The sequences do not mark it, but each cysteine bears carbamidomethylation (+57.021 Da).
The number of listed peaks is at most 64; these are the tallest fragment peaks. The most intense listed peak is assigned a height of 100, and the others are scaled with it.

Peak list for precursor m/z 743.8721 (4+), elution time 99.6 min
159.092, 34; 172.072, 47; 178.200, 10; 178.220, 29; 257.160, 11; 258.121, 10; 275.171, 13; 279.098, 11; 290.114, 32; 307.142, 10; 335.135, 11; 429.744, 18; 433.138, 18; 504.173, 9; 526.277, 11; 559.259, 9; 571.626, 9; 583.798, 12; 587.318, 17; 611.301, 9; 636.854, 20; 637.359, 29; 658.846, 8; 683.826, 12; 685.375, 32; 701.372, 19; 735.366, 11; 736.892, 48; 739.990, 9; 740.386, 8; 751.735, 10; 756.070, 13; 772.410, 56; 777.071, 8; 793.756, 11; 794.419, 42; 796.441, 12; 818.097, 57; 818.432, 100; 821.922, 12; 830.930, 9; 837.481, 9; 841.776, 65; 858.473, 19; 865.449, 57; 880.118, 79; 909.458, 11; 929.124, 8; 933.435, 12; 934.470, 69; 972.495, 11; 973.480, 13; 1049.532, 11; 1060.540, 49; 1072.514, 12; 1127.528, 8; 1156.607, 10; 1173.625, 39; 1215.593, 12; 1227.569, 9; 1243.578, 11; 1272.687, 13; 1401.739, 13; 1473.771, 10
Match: GNYDAAQRGPGGVWAAEVISDARENIQK
Probability: 99%
Monoisotopic mass: 2971.4536 Da
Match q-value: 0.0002
Precursor neutral mass: 2971.459 Da
Peak assignments:
159.092, 34 [imm. W]; 172.072, 47 [b2]; 178.200, 10 [?]; 178.220, 29 [?]; 257.160, 11 [y2-18]; 258.121, 10 [?]; 275.171, 13 [y2]; 279.098, 11 [YD internal]; 290.114, 32 [?]; 307.142, 10 [a3]; 335.135, 11 [b3]; 429.744, 18 [y7(2+)]; 433.138, 18 [b4-17]; 504.173, 9 [b5-17]; 526.277, 11 [?]; 559.259, 9 [?]; 571.626, 9 [?]; 583.798, 12 [?]; 587.318, 17 [y10(2+)]; 611.301, 9 [?]; 636.854, 20 [y11(2+)]; 637.359, 29 [y11(2+)+i]; 658.846, 8 [?]; 683.826, 12 [?]; 685.375, 32 [?]; 701.372, 19 [y12(2+)]; 735.366, 11 [?]; 736.892, 48 [y13(2+)]; 739.990, 9 [?]; 740.386, 8 [?]; 751.735, 10 [y21(3+)]; 756.070, 13 [?]; 772.410, 56 [y14(2+)]; 777.071, 8 [?]; 793.756, 11 [?]; 794.419, 42 [y22(3+)]; 796.441, 12 [?]; 818.097, 57 [y23(3+)]; 818.432, 100 [y23(3+)+i]; 821.922, 12 [?]; 830.930, 9 [?]; 837.481, 9 [?]; 841.776, 65 [y24(3+)]; 858.473, 19 [y7]; 865.449, 57 [y15(2+)]; 880.118, 79 [y25(3+)]; 909.458, 11 [?]; 929.124, 8 [?]; 933.435, 12 [?]; 934.470, 69 [y26(3+)]; 972.495, 11 [y27(3+)]; 973.480, 13 [?]; 1049.532, 11 [?]; 1060.540, 49 [y9]; 1072.514, 12 [?]; 1127.528, 8 [?]; 1156.607, 10 [y10-17]; 1173.625, 39 [y10]; 1215.593, 12 [a13]; 1227.569, 9 [b24-17(2+)]; 1243.578, 11 [b13]; 1272.687, 13 [y11]; 1401.739, 13 [y12]; 1473.771, 10 [?]

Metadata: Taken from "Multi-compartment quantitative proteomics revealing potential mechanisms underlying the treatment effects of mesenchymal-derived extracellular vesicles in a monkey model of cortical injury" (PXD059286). Taxon: Macaca mulatta. Sample conditions: material: depleted plasma; health: cortical injury of primary motor cortex; time: 14 days after injury (before second infusion). The enzyme used for digestion was trypsin. Fragmentation was carried out by HCD, with Orbitrap Fusion Lumos as the instrument.